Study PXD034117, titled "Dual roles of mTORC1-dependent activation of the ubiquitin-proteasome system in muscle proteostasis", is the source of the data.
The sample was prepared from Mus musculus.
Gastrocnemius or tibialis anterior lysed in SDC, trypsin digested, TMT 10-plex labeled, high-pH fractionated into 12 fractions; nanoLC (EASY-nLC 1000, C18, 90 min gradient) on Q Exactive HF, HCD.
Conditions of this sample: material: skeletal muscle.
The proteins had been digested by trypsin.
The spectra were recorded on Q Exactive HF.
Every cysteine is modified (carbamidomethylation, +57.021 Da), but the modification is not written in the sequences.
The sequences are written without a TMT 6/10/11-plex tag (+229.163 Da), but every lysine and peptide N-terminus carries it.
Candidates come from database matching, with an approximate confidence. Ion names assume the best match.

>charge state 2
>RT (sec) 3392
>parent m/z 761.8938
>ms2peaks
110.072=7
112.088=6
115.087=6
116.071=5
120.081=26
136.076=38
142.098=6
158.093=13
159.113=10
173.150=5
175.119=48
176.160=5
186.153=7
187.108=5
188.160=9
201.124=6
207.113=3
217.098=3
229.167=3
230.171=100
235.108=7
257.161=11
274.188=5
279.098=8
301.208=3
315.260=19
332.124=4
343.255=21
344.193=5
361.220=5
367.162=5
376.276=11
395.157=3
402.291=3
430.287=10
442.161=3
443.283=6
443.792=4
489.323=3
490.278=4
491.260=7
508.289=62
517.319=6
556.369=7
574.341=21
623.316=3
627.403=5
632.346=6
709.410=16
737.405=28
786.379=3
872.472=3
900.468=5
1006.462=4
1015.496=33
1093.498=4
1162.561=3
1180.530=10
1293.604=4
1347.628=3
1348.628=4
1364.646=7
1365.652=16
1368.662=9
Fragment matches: 175.119 y1 | 274.188 y2 | 361.220 y3 | 508.289 y4 | 623.316 y5 | 786.379 y6 | 1006.462 y8 | 1093.498 y9 | 1180.530 y10 | 343.255 b1 | 430.287 b2 | 517.319 b3 | 574.341 b4 | 737.405 b5 | 900.468 b6 | 1015.496 b7 | 1162.561 b8 | 158.093 y1-NH3 | 257.161 y2-NH3 | 344.193 y3-NH3 | 490.278 y4-H2O | 491.260 y4-NH3 | 315.260 a1 | 402.291 a2 | 489.323 a3 | 709.410 a5 | 872.472 a6 | 159.113 int SV-CO | 187.108 int SV | 207.113 int FS-CO | 217.098 int FS-H2O | 235.108 int FS | 279.098 int YD | 395.157 int SSGY | 442.161 int YYD | 112.088 Imm-R-NH3 | 120.081 Imm-F | 136.076 Imm-Y | 230.171 tag ion
Leading candidate: LSSGYYDFSVR (0.99)
Modifications: only the fixed ones
Precursor error: +4.2 ppm
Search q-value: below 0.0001
Measured neutral mass: 1521.773 Da
Order not fixed by the main ion series: none